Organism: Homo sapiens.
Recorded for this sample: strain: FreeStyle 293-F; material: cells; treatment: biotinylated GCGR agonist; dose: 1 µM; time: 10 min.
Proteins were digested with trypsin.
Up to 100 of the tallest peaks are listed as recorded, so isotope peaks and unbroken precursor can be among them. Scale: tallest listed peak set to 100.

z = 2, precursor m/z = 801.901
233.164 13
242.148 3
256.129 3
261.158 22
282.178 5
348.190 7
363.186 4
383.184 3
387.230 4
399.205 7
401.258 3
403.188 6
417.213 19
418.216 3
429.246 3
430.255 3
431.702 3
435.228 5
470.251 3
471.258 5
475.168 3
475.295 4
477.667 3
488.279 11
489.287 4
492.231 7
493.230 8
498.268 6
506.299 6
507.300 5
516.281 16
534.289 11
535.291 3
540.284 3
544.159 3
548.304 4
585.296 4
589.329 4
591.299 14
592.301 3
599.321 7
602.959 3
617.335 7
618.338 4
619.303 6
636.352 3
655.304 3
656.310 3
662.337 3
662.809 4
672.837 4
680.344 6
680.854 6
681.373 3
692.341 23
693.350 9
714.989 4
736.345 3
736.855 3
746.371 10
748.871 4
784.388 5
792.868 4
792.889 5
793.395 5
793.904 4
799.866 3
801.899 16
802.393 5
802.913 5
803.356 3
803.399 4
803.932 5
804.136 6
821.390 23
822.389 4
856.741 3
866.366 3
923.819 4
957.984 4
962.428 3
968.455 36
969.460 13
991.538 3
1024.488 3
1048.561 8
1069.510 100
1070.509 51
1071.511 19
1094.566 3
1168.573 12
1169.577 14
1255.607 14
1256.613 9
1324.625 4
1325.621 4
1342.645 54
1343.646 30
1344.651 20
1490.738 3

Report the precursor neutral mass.
1601.787 Da, obtained as 2 × (m/z − 1.00728).

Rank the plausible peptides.
LFSSVTFETVEESK
Assignment confidence: 99%

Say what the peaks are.
y(3) (363.186), y(4) (492.231), y(5) (591.299), y(6) (692.341), y(7) (821.390), y(8) (968.455), y(9) (1069.510), y(10) (1168.573), y(11) (1255.607), y(12) (1342.645), b(2) (261.158), b(3) (348.190), b(4) (435.228), b(5) (534.289), y(11)-H2O++ (619.303), y(12)-H2O (1324.625), y(12)-NH3 (1325.621), y(12)-H2O++ (662.809), y(13)-H2O++ (736.345), y(13)-NH3++ (736.855), b(4)-H2O (417.213), b(5)-H2O (516.281), b(6)-H2O (617.335), a(2) (233.164), a(5) (506.299), p-H2O++ (792.889), p++ (801.899), b(4)-H2O 13C (418.216), b(5) 13C (535.291), y(5) 13C (592.301), b(6)-H2O 13C (618.338), y(6) 13C (693.350), p-H2O++ 13C (793.395), p-H2O++ 13C2 (793.904), y(7) 13C (822.389), y(8) 13C (969.460), y(9) 13C (1070.509), y(9) 13C2 (1071.511), y(10) 13C (1169.577), y(11) 13C (1256.613), y(12) 13C (1343.646), y(12) 13C2 (1344.651)

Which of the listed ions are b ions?
b2, b3, b4 and b5.

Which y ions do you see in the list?
y3, y4, y5, y6, y7, y8, y9, y10, y11 and y12.

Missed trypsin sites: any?
No missed cleavages.

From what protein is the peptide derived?
Exportin-5 (XPO5, Q9HAV4), residues 577 to 590.